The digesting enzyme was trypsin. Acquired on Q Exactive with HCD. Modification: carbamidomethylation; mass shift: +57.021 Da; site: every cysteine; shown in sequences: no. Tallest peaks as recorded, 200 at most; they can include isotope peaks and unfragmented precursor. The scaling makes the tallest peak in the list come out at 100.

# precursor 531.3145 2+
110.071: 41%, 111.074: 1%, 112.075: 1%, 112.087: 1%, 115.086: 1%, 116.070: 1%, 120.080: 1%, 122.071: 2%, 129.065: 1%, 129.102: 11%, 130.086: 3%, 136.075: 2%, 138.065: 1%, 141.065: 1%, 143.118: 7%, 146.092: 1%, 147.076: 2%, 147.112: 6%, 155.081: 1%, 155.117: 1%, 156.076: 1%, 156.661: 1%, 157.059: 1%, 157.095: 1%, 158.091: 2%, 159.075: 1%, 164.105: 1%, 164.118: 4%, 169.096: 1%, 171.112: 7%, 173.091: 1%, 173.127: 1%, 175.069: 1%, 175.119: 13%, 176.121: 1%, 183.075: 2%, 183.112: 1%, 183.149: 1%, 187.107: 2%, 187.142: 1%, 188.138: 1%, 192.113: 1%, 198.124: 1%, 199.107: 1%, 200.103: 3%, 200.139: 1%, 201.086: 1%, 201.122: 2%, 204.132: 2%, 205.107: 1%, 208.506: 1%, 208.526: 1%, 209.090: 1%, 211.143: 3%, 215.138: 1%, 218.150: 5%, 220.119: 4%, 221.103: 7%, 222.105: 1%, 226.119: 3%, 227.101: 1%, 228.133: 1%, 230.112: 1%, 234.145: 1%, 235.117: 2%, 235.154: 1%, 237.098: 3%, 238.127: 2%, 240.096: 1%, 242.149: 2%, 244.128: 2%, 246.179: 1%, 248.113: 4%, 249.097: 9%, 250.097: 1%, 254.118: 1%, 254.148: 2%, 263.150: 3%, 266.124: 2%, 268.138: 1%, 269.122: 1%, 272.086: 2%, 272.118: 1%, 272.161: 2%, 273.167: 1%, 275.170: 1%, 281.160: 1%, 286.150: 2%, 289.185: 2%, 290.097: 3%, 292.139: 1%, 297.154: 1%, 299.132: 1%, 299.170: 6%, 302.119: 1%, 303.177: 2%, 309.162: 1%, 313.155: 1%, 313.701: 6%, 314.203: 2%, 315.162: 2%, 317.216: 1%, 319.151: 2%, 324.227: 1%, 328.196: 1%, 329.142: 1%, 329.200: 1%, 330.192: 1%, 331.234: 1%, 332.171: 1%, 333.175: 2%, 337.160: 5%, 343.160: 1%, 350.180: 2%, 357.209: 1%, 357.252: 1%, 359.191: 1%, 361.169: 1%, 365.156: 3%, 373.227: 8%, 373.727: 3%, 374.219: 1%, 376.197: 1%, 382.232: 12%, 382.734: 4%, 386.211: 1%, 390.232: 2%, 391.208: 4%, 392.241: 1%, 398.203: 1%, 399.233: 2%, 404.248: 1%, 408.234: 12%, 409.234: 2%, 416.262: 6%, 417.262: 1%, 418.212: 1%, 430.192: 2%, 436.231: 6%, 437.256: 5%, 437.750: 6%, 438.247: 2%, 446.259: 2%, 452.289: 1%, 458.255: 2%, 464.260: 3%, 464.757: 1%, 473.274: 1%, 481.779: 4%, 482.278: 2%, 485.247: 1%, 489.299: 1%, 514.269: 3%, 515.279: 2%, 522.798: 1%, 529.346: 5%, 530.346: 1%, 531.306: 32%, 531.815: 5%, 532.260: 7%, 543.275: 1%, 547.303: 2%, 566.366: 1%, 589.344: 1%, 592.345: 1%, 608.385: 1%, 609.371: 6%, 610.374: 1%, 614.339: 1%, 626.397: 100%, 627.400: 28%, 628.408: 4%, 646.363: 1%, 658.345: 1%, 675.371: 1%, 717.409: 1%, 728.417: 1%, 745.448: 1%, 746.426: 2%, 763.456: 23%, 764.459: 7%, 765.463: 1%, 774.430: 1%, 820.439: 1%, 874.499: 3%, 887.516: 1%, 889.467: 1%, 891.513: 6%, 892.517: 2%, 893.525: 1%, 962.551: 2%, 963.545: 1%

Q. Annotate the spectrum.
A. 175.119 y1 | 303.177 y2 | 416.262 y3 | 529.346 y4 | 626.397 y5 | 313.701 y5 2+ | 763.456 y6 | 382.232 y6 2+ | 891.513 y7 | 446.259 y7 2+ | 962.551 y8 | 481.779 y8 2+ | 171.112 b2 | 299.170 b3 | 436.231 b4 | 646.363 b6 | 887.516 b8 | 158.091 y1-NH3 | 286.150 y2-NH3 | 399.233 y3-NH3 | 609.371 y5-NH3 | 746.426 y6-NH3 | 437.750 y7-NH3 2+ | 281.160 b3-H2O | 143.118 a2 | 408.234 a4 | 522.798 parent-NH3 2+ | 183.149 internal PL-CO | 200.103 internal AQ | 211.143 internal PL | 235.117 internal HP | 238.127 internal QH-CO | 242.149 internal LQ | 266.124 internal QH | 324.227 internal PLL | 337.160 internal AQH | 452.289 internal PLLQ | 110.071 imm H | 112.087 imm R-NH3 | 111.074 imm H isotope | 176.121 y1 isotope | 314.203 y5 2+ isotope | 382.734 y6 2+ isotope | 409.234 a4 isotope | 417.262 y3 isotope | 438.247 y7-NH3 2+ isotope | 482.278 y8 2+ isotope | 530.346 y4 isotope | 610.374 y5-NH3 isotope | 627.400 y5 isotope | 628.408 y5 2nd isotope | 764.459 y6 isotope | 765.463 y6 2nd isotope | 892.517 y7 isotope | 893.525 y7 2nd isotope

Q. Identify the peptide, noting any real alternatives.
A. VAQHPLLQR [0.99]

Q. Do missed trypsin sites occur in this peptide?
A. No.

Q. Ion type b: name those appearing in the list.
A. b2, b3, b4, b6 and b8.

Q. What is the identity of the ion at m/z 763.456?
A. m/z 763.456, ion y6, the last 6 residues (HPLLQR), charge 1+.